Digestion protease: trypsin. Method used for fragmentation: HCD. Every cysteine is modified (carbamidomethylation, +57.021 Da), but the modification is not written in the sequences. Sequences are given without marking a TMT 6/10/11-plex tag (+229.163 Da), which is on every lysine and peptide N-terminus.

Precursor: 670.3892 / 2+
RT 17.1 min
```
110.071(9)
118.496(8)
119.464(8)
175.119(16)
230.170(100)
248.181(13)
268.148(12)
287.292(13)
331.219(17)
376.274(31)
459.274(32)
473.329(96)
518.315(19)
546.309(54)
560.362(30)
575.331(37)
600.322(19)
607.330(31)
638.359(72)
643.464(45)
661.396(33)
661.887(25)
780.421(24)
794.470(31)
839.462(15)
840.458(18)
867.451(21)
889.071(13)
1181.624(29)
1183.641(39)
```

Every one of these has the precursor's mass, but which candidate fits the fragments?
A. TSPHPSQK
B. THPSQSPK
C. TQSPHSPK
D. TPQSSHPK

C, that is, TQSPHSPK. b and y ions matched: 2 for A, 6 for B, 9 for C and 4 for D.

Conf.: confident
Ions assigned: {"376.274": "y1 +K", "473.329": "y2 +P", "560.362": "y3 +S", "794.470": "y5 +PH", "331.219": "b1 +T", "459.274": "b2 +Q", "546.309": "b3 +S", "780.421": "b5 +PH", "867.451": "b6 +S", "518.315": "a3", "839.462": "a6", "661.396": "parent-H2O++", "661.887": "parent-NH3++", "110.071": "H immonium", "230.170": "intact tag"}